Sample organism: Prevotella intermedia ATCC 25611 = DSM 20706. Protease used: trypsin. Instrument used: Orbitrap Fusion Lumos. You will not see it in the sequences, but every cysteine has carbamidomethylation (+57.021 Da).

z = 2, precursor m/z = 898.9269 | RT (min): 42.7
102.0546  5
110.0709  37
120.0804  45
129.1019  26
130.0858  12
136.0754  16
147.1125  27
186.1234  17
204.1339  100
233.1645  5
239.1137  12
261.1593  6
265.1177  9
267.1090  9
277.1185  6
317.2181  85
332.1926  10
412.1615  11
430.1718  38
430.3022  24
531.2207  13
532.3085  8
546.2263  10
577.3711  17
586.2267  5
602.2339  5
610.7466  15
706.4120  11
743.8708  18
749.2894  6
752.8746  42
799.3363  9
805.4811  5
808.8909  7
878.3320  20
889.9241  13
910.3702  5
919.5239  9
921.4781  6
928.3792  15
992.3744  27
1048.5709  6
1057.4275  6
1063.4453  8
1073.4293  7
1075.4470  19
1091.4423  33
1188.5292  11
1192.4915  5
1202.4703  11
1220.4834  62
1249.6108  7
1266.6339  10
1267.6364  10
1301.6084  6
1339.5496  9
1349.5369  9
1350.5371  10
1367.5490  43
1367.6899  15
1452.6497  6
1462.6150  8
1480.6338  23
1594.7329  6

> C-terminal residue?
K (lysine).

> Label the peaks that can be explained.
147.1125 -> y1+ +K; 204.1339 -> y2+ +G; 317.2181 -> y3+ +L; 430.3022 -> y4+ +I; 577.3711 -> y5+ +F; 706.4120 -> y6+ +E; 805.4811 -> y7+ +V; 919.5239 -> y8+ +N; 1048.5709 -> y9+ +E; 1266.6339 -> y10+ +W[Dioxidation]; 1367.6899 -> y11+ +T; 752.8746 -> y12++ +H; 430.1718 -> b3+ +YEH; 531.2207 -> b4+ +T; 749.2894 -> b5+ +W[Dioxidation]; 878.3320 -> b6+ +E; 992.3744 -> b7+ +N; 1091.4423 -> b8+ +V; 546.2263 -> b8++; 1220.4834 -> b9+ +E; 610.7466 -> b9++; 1367.5490 -> b10+ +F; 1480.6338 -> b11+ +I; 129.1019 -> y1-H2O+; 130.0858 -> y1-NH3+; 186.1234 -> y2-H2O+; 1249.6108 -> y10-NH3+; 743.8708 -> y12-H2O++; 412.1615 -> b3-H2O+; 1073.4293 -> b8-H2O+; 1202.4703 -> b9-H2O+; 602.2339 -> b9-NH3++; 1349.5369 -> b10-H2O+; 1350.5371 -> b10-NH3+; 1462.6150 -> b11-H2O+; 265.1177 -> a2+; 1063.4453 -> a8+; 1192.4915 -> a9+; 1339.5496 -> a10+; 1452.6497 -> a11+; 889.9241 -> p-H2O++; 233.1645 -> FI-CO internal; 239.1137 -> HT internal; 261.1593 -> FI internal; 267.1090 -> EH internal; 277.1185 -> EF internal; 586.2267 -> EHTW[Dioxidation] internal; 102.0546 -> immonium E; 110.0709 -> immonium H; 120.0804 -> immonium F; 136.0754 -> immonium Y; 1267.6364 -> y10+ M+1

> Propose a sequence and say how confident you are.
YEHTW[Dioxidation]ENVEFILGK, probability 90%

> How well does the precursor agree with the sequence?
Theoretical m/z 898.9281; mass error -1.4 ppm.

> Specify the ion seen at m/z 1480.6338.
Ion b11+ is the peak at m/z 1480.6338: the first 11 residues (YEHTWENVEFI), charge 1+.

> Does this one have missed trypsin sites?
Zero.

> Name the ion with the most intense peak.
For m/z 204.1339, the assignment is y2+: the last 2 residues (GK), charge 1+.